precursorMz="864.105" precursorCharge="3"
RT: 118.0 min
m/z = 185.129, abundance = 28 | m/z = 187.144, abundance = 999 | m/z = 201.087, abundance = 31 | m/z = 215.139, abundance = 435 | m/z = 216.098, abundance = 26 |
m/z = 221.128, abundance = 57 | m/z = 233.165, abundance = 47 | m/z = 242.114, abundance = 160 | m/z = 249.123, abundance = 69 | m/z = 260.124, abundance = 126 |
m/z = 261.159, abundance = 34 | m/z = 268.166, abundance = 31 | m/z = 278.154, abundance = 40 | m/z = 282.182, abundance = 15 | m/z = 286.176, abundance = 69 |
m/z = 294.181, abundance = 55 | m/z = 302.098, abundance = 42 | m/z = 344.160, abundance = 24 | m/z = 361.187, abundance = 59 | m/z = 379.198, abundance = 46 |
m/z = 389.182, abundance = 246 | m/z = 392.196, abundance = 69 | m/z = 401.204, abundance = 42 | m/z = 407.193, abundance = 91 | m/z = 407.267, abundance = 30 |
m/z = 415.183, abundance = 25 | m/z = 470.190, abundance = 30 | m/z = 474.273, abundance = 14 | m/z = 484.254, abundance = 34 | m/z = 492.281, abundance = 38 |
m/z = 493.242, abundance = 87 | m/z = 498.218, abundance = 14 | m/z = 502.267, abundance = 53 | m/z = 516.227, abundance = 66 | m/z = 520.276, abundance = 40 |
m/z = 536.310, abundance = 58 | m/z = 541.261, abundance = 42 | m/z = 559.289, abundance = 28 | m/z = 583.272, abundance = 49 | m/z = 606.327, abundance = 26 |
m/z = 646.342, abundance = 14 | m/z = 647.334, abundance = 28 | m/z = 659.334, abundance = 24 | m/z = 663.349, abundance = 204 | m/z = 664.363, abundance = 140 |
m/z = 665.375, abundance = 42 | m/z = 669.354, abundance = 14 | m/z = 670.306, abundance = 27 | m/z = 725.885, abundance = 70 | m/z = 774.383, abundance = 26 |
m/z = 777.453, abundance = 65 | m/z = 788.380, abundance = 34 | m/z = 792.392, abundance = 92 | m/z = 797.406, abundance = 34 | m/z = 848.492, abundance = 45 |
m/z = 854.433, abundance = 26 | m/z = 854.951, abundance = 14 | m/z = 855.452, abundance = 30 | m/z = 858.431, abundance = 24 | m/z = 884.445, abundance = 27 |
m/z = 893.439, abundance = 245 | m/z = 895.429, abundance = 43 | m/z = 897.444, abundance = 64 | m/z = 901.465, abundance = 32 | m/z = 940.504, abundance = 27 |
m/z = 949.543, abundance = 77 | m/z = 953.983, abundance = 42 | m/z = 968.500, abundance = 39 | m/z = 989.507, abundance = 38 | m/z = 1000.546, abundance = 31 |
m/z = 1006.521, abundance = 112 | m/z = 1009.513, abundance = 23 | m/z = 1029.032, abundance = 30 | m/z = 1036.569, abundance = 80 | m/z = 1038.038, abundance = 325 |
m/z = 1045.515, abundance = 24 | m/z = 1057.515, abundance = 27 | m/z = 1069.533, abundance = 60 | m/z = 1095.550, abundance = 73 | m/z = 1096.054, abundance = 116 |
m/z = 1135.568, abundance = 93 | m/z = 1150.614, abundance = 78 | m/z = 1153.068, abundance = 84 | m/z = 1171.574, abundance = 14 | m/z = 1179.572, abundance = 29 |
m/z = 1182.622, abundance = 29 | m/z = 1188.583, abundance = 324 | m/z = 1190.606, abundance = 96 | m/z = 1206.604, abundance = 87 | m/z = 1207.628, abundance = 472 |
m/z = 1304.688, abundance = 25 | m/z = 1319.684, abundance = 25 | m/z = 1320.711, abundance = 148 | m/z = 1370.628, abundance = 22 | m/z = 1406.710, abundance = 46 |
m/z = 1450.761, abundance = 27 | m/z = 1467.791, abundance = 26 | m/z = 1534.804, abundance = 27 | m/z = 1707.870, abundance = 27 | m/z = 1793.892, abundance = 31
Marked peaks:
m/z 185.13: int. LA
m/z 187.14: a2
m/z 201.09: int. AE
m/z 215.14: b2
m/z 216.10: int. TN
m/z 268.17: b3-18
m/z 278.15: y2
m/z 282.18: int. PAL
m/z 286.18: b3
m/z 302.10: int. ADD
m/z 392.20: y3
m/z 401.20: b4
m/z 415.18: int. LADD
m/z 493.24: y4
m/z 498.22: b5-18
m/z 516.23: b5
m/z 541.26: int. PALSGD
m/z 606.33: y5
m/z 663.35: y6
m/z 774.38: y7-18
m/z 792.39: y7
m/z 797.41: b8
m/z 858.43: p-17^3
m/z 884.45: b9
m/z 893.44: y8
m/z 897.44: y17^2
m/z 953.98: y18^2
m/z 989.51: y19^2
m/z 1006.52: y9
m/z 1029.03: y20-18^2
m/z 1038.04: y20^2
m/z 1095.55: y21^2
m/z 1096.05: y21^2+i
m/z 1135.57: y10
m/z 1153.07: y22^2
m/z 1179.57: y23-18^2
m/z 1188.58: y23^2
m/z 1206.60: y11
m/z 1319.68: y12
m/z 1406.71: y13
m/z 1534.80: y14
m/z 1793.89: y17
Leading candidate: TLADDPALSGDKSLAEITEGLTNMK
Assignment confidence: 0.99
Alternatives: none
Calculated monoisotopic mass: 2589.2844 Da
Source protein: Uncharacterized protein (NEMVEDRAFT_v1g245886, A7SKK5)
Position in protein: 286-310

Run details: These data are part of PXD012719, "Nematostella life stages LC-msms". The sample was obtained from Nematostella vectensis. Proteolytic enzyme: trypsin. The measurements used Q Exactive as the mass spectrometer and HCD for fragmentation.